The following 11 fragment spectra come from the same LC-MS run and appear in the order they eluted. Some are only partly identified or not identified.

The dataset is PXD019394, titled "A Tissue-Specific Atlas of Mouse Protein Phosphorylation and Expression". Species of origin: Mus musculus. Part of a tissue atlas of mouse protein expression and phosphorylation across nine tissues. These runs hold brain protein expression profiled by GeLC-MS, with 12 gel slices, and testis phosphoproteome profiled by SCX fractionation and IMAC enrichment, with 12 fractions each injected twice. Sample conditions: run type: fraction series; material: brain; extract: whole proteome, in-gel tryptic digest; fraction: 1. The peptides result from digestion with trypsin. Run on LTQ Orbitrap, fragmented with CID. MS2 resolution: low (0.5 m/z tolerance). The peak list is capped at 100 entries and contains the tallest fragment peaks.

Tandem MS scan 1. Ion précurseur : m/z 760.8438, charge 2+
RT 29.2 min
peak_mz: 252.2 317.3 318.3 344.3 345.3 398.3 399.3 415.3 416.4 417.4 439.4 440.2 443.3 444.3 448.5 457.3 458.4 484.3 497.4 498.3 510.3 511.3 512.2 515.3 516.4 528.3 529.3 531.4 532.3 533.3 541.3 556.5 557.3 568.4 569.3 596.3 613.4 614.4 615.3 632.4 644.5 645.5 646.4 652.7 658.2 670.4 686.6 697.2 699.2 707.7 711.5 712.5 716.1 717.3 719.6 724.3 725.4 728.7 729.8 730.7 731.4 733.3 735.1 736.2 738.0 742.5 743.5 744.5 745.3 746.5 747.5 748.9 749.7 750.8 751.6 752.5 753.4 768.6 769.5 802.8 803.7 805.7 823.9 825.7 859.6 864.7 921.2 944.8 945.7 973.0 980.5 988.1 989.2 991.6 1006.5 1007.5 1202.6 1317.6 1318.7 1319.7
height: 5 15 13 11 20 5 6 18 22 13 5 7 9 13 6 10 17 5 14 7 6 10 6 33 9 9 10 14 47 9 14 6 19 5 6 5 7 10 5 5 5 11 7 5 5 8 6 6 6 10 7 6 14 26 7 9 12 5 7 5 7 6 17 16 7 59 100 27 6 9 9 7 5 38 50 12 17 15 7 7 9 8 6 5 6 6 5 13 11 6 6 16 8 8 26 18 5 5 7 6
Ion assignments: 515.3 (y(5)+) | 614.4 (y(6)+ +V) | 768.6 (y(8)+ +PG) | 980.5 (y(10)+ +PD) | 252.2 (b(2)+ +HN) | 541.3 (b(4)+ +EC[Carbamidomethyl]) | 753.4 (b(6)+ +PD) | 1006.5 (b(9)+ +PGV) | 1202.6 (b(11)+ +PV) | 1317.6 (b(12)+ +N[Deamidated]) | 497.4 (y(5)-H2O+) | 725.4 (a(6)+) | 751.6 (precursor-H2O++) | 516.4 (y(5)+ isotope) | 615.3 (y(6)+ isotope) | 769.5 (y(8)+ isotope) | 1007.5 (b(9)+ isotope)
Best hit: HNEC[Carbamidomethyl]PDPGVPVN[Deamidated]GK (0.85) / none of these (0.15)
Elemental formula: C63H97N19O23S
Error: +0.3 ppm
Explained intensity: 21%
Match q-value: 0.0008
Precursor neutral mass: 1519.673 Da
Order taken from the database: H1-N2, E3-C4, P5-D6, P7-G8, P10-V11, G13-K14

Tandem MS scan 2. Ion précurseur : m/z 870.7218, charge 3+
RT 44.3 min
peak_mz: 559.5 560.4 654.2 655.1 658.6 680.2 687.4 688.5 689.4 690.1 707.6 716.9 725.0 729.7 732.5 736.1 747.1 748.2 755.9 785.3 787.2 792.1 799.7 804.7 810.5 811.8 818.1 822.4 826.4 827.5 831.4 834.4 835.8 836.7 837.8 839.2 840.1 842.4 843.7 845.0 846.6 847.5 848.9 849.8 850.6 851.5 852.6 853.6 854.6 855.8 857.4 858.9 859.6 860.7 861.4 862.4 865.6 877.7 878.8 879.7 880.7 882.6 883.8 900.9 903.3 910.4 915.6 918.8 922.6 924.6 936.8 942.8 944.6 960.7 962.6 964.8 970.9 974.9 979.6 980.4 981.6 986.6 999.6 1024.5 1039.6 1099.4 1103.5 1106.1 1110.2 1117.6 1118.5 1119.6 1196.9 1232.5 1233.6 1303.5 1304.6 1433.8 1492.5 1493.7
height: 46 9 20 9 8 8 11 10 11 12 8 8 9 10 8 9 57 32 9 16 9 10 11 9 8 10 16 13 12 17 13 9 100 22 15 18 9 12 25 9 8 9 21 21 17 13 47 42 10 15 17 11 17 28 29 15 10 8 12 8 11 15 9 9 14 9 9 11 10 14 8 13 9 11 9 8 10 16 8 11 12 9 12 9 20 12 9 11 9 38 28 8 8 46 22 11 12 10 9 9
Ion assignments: 1117.6 (y(9)+) | 559.5 (y(9)++) | 1232.5 (y(10)+ +D) | 1303.5 (y(11)+ +A) | 716.9 (y(12)++ +E) | 687.4 (b(7)+) | 831.4 (b(9)+ +SG) | 689.4 (b(14)++) | 747.1 (b(15)++ +D) | 924.6 (b(18)++ +PEE) | 707.6 (y(12)-H2O++) | 680.2 (b(14)-H2O++) | 1233.6 (y(10)+ isotope) | 1304.6 (y(11)+ isotope)
Best hit: KGSTEALSGC[Carbamidomethyl]SVEADPEEVEEEEK at M+1 (0.90)
Elemental formula: C105H169N27O48S
Explained intensity: 20%
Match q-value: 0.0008
Precursor neutral mass: 2609.144 Da (M+1 peak)
Order taken from the database: K1-L7, S8-G9, C10-V12, P16-E18, V19-K24

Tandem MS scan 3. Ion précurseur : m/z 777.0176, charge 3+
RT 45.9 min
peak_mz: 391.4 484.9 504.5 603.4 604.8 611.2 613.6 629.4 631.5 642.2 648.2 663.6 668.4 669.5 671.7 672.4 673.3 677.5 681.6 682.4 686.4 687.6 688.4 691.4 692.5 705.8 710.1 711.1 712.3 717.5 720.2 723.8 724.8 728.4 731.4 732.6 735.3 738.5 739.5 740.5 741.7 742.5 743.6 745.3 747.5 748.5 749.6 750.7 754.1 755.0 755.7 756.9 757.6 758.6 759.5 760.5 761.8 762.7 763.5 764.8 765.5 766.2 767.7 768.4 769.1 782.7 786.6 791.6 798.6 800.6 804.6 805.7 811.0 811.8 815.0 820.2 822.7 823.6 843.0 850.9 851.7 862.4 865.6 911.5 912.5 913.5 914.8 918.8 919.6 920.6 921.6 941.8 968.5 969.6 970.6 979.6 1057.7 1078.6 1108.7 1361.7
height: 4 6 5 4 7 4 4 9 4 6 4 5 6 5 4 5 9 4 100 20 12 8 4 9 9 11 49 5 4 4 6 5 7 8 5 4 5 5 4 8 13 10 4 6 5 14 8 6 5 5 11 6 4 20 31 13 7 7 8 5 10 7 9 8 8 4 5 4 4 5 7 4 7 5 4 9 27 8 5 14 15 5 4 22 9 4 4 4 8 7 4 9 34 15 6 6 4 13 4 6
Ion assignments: 691.4 (y(5)+) | 804.6 (y(6)+ +I) | 919.6 (y(7)+ +D) | 1361.7 (y(11)+) | 681.6 (y(11)++) | 822.7 (y(14)++ +PGQ) | 686.4 (b(6)+) | 968.5 (b(9)+ +PGQ) | 705.8 (b(13)++) | 763.5 (b(14)++ +D) | 820.2 (b(15)++ +I) | 941.8 (b(17)++ +NE) | 668.4 (b(6)-H2O+) | 805.7 (y(6)+ isotope) | 969.6 (b(9)+ isotope)
Best hit: SGFH[Carbamidomethyl]TVPGQPGC[Carbamidomethyl]QDINEC[Carbamidomethyl]LR (0.25) / [Carbamidomethyl]-SGFHTVPGQPGC[Carbamidomethyl]QDINEC[Carbamidomethyl]LR (0.10) / none of these (0.65)
These differ only in where the modification sits.
Precursor neutral mass: 2328.031 Da

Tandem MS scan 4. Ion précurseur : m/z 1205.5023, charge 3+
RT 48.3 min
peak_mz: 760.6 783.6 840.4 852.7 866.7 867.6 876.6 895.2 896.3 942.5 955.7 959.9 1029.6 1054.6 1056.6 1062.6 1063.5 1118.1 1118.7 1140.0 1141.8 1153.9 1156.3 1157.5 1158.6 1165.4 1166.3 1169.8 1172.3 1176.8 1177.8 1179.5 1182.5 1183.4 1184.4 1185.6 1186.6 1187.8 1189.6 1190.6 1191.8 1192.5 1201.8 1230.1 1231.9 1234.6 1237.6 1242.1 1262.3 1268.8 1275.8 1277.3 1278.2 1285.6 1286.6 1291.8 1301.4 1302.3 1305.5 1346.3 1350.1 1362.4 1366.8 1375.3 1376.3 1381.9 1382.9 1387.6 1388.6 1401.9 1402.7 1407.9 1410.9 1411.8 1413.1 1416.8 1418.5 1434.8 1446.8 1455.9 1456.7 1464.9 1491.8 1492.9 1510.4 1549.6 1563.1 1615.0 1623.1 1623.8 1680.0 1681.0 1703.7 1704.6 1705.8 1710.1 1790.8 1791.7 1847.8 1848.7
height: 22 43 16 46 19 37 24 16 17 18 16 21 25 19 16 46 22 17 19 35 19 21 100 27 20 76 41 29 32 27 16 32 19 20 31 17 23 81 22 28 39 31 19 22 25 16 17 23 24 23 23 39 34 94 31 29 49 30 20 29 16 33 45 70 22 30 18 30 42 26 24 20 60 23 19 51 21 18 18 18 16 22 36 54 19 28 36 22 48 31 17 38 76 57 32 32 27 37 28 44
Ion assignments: 783.6 (y(6)+) | 1305.5 (y(10)+) | 1703.7 (y(13)+ +PD[Carbamidomethyl]E) | 1790.8 (y(14)+ +S) | 1847.8 (y(15)+ +G) | 959.9 (y(16)++ +A) | 1165.4 (y(20)++) | 1375.3 (y(23)++ +YQK) | 1410.9 (y(24)++ +A) | 1549.6 (y(26)++ +NY) | 1623.1 (y(27)++ +F) | 1029.6 (b(9)+) | 1285.6 (b(11)+ +QK) | 1416.8 (b(25)++) | 1286.6 (b(11)+ isotope) | 1704.6 (y(13)+ isotope) | 1791.7 (y(14)+ isotope)
Best hit: TPGDFNYAYQKPENAAGSPD[Carbamidomethyl]EEDYDYESQEK (0.20) / TPGDFNYAYQKPENAAGSPDE[Carbamidomethyl]EDYDYESQEK (0.15) / TPGDFNYAYQKPENAAGSPDEEDYD[Carbamidomethyl]YESQEK (0.10) / TPGDFNYAYQKPENAAGSPDEE[Carbamidomethyl]DYDYESQEK (0.10) / none of these (0.45)
These differ only in where the modification sits.
Precursor neutral mass: 3613.485 Da

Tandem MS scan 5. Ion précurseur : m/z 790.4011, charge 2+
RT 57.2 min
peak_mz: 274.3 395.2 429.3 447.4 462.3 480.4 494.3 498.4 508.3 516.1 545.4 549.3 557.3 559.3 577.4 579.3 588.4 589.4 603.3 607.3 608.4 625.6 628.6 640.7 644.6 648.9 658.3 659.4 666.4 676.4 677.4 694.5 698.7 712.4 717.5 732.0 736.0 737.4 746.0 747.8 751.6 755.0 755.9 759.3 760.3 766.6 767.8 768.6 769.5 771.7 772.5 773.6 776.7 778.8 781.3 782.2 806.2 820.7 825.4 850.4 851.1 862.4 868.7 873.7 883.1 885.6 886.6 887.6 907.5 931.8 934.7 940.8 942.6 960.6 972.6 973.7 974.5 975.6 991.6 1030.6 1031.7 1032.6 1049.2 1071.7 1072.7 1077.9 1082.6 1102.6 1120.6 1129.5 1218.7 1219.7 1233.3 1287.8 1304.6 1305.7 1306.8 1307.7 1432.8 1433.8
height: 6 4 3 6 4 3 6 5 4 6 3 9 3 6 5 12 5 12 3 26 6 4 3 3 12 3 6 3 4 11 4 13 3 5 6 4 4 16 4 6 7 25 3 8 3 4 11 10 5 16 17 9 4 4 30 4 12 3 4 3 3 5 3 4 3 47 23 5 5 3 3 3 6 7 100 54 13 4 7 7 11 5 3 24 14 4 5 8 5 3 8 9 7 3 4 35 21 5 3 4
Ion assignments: 588.4 (y(5)+) | 717.5 (y(6)+ +E) | 885.6 (y(8)+ +PA) | 972.6 (y(9)+ +S) | 1071.7 (y(10)+ +V) | 1218.7 (y(11)+ +F) | 1305.7 (y(12)+ +S) | 274.3 (b(2)+ +LC[Carbamidomethyl]) | 508.3 (b(4)+ +SF) | 607.3 (b(5)+ +V) | 694.5 (b(6)+ +S) | 862.4 (b(8)+ +PA) | 991.6 (b(9)+ +E) | 1120.6 (b(10)+ +E) | 1304.6 (b(12)+ +LA) | 1432.8 (b(13)+ +Q) | 1287.8 (y(12)-H2O+) | 644.6 (y(12)-H2O++) | 589.4 (b(5)-H2O+) | 676.4 (b(6)-H2O+) | 1102.6 (b(10)-H2O+) | 480.4 (a(4)+) | 579.3 (a(5)+) | 666.4 (a(6)+) | 781.3 (precursor-H2O++) | 608.4 (b(5)+ isotope) | 677.4 (b(6)-H2O+ isotope) | 886.6 (y(8)+ isotope) | 973.7 (y(9)+ isotope) | 1072.7 (y(10)+ isotope) | 1306.8 (y(12)+ isotope)
Best hit: LC[Carbamidomethyl]SFVSPAEELAQK at M+1 (0.99)
Elemental formula: C69H111N17O23S
Explained intensity: 56%
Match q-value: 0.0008
Precursor neutral mass: 1578.788 Da (M+1 peak)
Order taken from the database: L1-C2, P7-A8, L11-A12

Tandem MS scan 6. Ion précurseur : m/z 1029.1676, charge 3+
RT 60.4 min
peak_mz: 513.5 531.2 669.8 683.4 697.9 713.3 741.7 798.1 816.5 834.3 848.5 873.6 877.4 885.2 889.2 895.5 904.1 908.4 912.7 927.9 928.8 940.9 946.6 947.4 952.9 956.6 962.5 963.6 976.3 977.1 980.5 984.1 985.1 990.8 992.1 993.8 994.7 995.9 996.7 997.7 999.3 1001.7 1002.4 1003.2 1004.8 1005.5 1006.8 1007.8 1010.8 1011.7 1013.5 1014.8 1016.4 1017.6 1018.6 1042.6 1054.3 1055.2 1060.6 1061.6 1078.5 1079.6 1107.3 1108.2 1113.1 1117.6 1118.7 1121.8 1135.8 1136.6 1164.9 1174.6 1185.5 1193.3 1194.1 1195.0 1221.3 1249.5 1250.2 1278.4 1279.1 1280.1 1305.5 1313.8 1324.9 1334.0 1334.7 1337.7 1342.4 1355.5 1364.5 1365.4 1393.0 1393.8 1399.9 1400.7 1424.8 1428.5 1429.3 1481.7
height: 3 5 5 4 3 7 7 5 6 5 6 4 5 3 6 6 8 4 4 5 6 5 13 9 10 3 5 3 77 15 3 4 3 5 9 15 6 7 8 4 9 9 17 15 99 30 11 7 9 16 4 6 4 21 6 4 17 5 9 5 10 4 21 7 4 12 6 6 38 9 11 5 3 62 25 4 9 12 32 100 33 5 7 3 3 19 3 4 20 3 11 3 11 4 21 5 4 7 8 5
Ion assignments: -
Best hit: unidentified
Precursor neutral mass: 3084.481 Da

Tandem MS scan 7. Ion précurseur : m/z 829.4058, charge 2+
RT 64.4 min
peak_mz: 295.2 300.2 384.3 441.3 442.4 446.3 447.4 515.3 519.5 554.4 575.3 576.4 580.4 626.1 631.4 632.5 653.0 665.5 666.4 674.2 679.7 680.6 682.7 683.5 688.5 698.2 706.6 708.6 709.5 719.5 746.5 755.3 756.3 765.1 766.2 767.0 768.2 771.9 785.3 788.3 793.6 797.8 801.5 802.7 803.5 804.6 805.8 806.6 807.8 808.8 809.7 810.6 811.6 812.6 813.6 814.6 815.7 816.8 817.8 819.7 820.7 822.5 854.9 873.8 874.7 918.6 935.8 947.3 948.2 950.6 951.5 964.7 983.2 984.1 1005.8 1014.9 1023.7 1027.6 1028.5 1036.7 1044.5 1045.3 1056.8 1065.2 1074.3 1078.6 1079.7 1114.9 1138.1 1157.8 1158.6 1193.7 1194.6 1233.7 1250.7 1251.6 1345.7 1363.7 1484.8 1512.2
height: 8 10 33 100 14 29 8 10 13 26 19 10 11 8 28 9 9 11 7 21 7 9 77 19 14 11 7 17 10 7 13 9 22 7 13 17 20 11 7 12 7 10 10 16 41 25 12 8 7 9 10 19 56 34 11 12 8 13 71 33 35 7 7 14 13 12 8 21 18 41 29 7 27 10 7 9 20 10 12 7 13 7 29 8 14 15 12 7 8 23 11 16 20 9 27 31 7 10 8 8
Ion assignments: 631.4 (y(5)+) | 746.5 (y(6)+ +D) | 803.5 (y(7)+ +G) | 950.6 (y(8)+ +F) | 1078.6 (y(9)+ +Q) | 1193.7 (y(10)+ +N[Deamidated]) | 1250.7 (y(11)+ +G) | 626.1 (y(11)++) | 1363.7 (y(12)+ +L) | 682.7 (y(12)++) | 295.2 (b(2)+ +FF) | 580.4 (b(5)+ +LGN[Deamidated]) | 708.6 (b(6)+ +Q) | 1027.6 (b(9)+ +FGD) | 785.3 (y(7)-H2O+) | 1233.7 (y(11)-NH3+) | 1345.7 (y(12)-H2O+) | 820.7 (precursor-H2O++) | 632.5 (y(5)+ isotope) | 709.5 (b(6)+ isotope) | 804.6 (y(7)+ isotope) | 951.5 (y(8)+ isotope) | 1079.7 (y(9)+ isotope)
Best hit: FFLGN[Deamidated]QFGDSQQLR (0.95)
Elemental formula: C75H108N20O23
Error: +4.5 ppm
Explained intensity: 27%
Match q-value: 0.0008
Precursor neutral mass: 1656.797 Da
Order taken from the database: S10-R14

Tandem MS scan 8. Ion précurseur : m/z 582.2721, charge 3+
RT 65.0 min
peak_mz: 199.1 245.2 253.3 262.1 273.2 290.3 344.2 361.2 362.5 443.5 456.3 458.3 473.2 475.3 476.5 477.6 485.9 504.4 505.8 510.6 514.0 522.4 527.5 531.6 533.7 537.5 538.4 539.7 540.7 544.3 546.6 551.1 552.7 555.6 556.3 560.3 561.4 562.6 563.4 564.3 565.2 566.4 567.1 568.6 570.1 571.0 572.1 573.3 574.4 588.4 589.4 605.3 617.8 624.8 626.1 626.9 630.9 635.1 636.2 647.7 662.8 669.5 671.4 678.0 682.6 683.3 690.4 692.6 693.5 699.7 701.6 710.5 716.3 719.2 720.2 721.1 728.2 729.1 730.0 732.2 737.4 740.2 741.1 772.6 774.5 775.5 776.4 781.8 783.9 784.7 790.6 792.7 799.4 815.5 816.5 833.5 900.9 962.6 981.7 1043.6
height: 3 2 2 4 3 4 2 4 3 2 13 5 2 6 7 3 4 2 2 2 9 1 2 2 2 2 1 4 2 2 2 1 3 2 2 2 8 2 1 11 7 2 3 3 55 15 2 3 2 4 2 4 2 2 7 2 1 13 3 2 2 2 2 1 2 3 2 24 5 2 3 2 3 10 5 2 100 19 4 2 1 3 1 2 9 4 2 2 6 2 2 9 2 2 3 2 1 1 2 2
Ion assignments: 475.3 (y(4)+) | 588.4 (y(5)+ +L) | 774.5 (y(6)+ +W) | 456.3 (y(7)++ +H) | 514.0 (y(8)++ +D) | 635.1 (y(10)++ +EL) | 692.6 (y(11)++ +D) | 728.2 (y(12)++ +A) | 792.7 (y(13)++ +E) | 290.3 (b(2)+ +C[Carbamidomethyl]E) | 361.2 (b(3)+ +A) | 605.3 (b(5)+ +DE) | 833.5 (b(7)+ +LD) | 561.4 (y(9)-H2O++) | 719.2 (y(12)-H2O++) | 262.1 (a(2)+) | 570.1 (y(9)++ or b(9)-H2O++) | 775.5 (y(6)+ isotope)
Best hit: C[Carbamidomethyl]EADELDHWLLNTK at M+1 (0.99)
Elemental formula: C75H114N20O26S
Explained intensity: 54%
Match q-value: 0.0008
Precursor neutral mass: 1743.794 Da (M+1 peak)
Order taken from the database: L11-K14

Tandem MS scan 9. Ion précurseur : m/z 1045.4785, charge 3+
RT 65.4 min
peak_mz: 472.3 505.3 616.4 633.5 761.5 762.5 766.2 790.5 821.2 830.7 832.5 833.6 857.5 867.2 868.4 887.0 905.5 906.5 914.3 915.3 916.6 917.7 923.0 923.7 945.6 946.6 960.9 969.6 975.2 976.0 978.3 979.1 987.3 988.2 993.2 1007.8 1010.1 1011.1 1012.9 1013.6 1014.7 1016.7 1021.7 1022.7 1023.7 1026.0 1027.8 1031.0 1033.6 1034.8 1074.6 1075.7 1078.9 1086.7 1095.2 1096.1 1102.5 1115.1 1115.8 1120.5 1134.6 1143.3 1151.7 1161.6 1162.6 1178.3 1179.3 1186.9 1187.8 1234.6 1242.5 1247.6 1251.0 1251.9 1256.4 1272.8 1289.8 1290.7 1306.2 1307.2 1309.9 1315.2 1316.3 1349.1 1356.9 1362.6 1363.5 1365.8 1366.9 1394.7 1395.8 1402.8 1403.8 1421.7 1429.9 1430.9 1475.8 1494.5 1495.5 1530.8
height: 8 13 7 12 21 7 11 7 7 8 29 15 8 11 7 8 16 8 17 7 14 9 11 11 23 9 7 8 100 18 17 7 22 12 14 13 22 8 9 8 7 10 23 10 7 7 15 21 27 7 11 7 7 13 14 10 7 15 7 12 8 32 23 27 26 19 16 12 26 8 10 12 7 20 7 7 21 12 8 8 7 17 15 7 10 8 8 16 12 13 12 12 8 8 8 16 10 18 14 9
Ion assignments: 505.3 (y(4)+) | 633.5 (y(5)+ +Q) | 761.5 (y(6)+ +Q) | 832.5 (y(7)+ +A) | 945.6 (y(8)+ +L) | 1074.6 (y(9)+ +E) | 1161.6 (y(10)+ +S) | 1289.8 (y(11)+ +Q) | 1402.8 (y(12)+ +L) | 1530.8 (y(13)+ +Q) | 766.2 (y(13)++) | 830.7 (y(14)++ +Q[Deamidated]) | 887.0 (y(15)++ +L) | 1115.8 (y(20)++) | 1309.9 (y(23)++ +LC[Carbamidomethyl]D) | 790.5 (b(6)+) | 905.5 (b(7)+ +D) | 1120.5 (b(10)+ +GSA) | 1234.6 (b(11)+ +N) | 1362.6 (b(12)+ +Q) | 1475.8 (b(13)+ +L) | 867.2 (b(15)++ +Q[Deamidated]Q) | 923.7 (b(16)++ +L) | 1187.8 (b(21)++) | 1251.9 (b(22)++ +Q) | 1430.9 (b(25)++ +QTE) | 616.4 (y(5)-NH3+) | 1272.8 (y(11)-NH3+) | 1102.5 (b(10)-H2O+) | 1143.3 (b(20)-H2O++) | 1421.7 (b(25)-H2O++) | 762.5 (y(6)+ isotope) | 833.6 (y(7)+ isotope) | 906.5 (b(7)+ isotope) | 946.6 (y(8)+ isotope) | 1075.7 (y(9)+ isotope) | 1290.7 (y(11)+ isotope) | 1363.5 (b(12)+ isotope) | 1403.8 (y(12)+ isotope)
Best hit: TYHDLC[Carbamidomethyl]DGSANQLQ[Deamidated]QLQSELAQQTEQK (0.35) / TYHDLC[Carbamidomethyl]DGSANQLQQLQSELAQQTEQK at M+1 (0.25) / TYHDLC[Carbamidomethyl]DGSANQLQQLQ[Deamidated]SELAQQTEQK (0.15) / TYHDLC[Carbamidomethyl]DGSANQLQQ[Deamidated]LQSELAQQTEQK (0.10) / none of these (0.15)
Precursor neutral mass: 3133.414 Da

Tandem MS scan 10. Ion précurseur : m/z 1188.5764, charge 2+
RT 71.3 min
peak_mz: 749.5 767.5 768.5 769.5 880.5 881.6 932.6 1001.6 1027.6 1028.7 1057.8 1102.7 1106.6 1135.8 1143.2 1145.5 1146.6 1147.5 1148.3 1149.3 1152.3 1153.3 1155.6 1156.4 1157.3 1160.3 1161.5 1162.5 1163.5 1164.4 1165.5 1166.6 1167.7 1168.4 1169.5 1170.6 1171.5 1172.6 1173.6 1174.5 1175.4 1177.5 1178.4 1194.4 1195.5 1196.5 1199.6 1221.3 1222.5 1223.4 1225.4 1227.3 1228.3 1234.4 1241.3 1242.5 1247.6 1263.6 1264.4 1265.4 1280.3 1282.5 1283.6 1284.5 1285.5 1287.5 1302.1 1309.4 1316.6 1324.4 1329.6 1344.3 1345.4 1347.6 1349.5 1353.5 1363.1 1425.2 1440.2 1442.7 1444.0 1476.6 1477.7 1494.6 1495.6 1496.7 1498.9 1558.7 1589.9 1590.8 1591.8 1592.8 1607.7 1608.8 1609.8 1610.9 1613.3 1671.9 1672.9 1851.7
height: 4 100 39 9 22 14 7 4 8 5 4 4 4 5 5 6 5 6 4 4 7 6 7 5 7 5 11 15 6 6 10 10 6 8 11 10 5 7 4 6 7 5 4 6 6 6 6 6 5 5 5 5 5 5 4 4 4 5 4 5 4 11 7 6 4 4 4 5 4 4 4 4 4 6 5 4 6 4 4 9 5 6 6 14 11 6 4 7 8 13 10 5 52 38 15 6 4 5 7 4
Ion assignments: 767.5 (y(7)+) | 880.5 (y(8)+ +I) | 1027.6 (y(9)+ +F) | 1282.5 (y(12)+ +SPA) | 1442.7 (y(13)+ +C[Carbamidomethyl]) | 1671.9 (y(15)+ +ND) | 932.6 (b(8)+) | 1347.6 (b(12)+) | 1494.6 (b(13)+ +F) | 1607.7 (b(14)+ +I) | 749.5 (y(7)-H2O+) | 1161.5 (b(10)-H2O+) | 1162.5 (b(10)-NH3+) | 1329.6 (b(12)-H2O+) | 1477.7 (b(13)-NH3+) | 1589.9 (b(14)-H2O+) | 1590.8 (b(14)-NH3+) | 768.5 (y(7)+ isotope) | 881.6 (y(8)+ isotope) | 1028.7 (y(9)+ isotope) | 1163.5 (b(10)-NH3+ isotope) | 1283.6 (y(12)+ isotope) | 1495.6 (b(13)+ isotope) | 1591.8 (b(14)-NH3+ isotope) | 1608.8 (b(14)+ isotope)
Best hit: IFLDDVNDC[Carbamidomethyl]SPAFIPSSYSVK at M+2 (0.90)
Elemental formula: C107H160N24O35S
Explained intensity: 51%
Precursor neutral mass: 2375.138 Da (M+2 peak)
Order taken from the database: I1-V6, N7-D8, S10-A12, P15-K21

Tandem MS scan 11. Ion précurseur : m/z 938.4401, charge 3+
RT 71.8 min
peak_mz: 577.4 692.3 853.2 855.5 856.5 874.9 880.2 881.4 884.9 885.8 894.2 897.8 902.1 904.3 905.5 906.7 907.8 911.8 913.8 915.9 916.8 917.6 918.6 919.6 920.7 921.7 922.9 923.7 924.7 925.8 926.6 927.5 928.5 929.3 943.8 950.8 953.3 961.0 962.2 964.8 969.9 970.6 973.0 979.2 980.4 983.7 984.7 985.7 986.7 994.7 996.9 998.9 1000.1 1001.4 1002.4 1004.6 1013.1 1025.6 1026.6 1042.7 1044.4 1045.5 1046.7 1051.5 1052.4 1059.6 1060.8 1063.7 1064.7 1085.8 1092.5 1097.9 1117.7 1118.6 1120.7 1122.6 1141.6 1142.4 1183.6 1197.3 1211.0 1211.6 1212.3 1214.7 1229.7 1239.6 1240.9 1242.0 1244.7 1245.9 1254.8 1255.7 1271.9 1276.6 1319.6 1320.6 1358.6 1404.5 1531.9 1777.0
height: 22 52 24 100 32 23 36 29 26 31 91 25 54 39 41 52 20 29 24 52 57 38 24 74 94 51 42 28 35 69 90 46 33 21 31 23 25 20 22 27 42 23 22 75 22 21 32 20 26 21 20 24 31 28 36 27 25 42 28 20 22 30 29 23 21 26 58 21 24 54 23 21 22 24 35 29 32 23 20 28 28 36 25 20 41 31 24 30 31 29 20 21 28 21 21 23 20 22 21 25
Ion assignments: 577.4 (y(4)+) | 692.3 (y(5)+ +D) | 855.5 (y(6)+ +Y) | 926.6 (y(7)+ +A) | 1025.6 (y(8)+ +V) | 1320.6 (y(21)++) | 1118.6 (b(19)++) | 1211.6 (b(20)++ +W) | 1319.6 (b(22)++ +SE) | 970.6 (b(17)-H2O++) | 856.5 (y(6)+ isotope) | 927.5 (y(7)+ isotope) | 1026.6 (y(8)+ isotope)
Best hit: ATNELIWLN[Deamidated]EKEESEVAYDWSER at M+1 (0.50) / ATN[Deamidated]ELIWLNEKEESEVAYDWSER at M+1 (0.40) / none of these (0.10)
Precursor neutral mass: 2812.298 Da (M+1 peak)